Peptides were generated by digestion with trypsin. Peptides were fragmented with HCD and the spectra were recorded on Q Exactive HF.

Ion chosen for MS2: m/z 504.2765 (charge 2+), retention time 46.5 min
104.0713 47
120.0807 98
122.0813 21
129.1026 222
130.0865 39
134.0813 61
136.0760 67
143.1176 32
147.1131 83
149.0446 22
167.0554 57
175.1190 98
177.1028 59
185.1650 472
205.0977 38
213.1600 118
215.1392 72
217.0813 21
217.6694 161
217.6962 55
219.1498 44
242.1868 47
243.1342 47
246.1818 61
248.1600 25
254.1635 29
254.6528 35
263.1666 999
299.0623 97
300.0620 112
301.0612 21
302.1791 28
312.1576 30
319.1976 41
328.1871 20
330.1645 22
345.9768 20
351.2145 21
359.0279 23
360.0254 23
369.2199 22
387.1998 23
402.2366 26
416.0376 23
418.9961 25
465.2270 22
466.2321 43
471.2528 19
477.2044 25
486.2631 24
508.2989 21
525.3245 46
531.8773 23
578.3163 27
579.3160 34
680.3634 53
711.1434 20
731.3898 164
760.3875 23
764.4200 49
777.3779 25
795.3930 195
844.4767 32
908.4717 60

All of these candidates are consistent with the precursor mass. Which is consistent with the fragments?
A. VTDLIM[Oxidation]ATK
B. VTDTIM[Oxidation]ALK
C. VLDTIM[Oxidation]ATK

Answer: C
Matched b and y ions stand at 7 for A, 2 for B and 11 for C.

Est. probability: 99%
Identified fragments: a2 = 185.1650, y1-H2O = 129.1026, y7 = 795.3930, y7-CH4SO = 731.3898, b2 = 213.1600, y1 = 147.1131, y8 = 908.4717, y6 = 680.3634, y4 = 466.2321, y3 = 319.1976, y1-NH3 = 130.0865, y5 = 579.3160, y8-CH4SO = 844.4767, internal LDT-H2O = 312.1576, y4-CH4SO = 402.2366, y7-H2O = 777.3779, y2 = 248.1600, b7 = 760.3875, internal LDT = 330.1645, b3 = 328.1871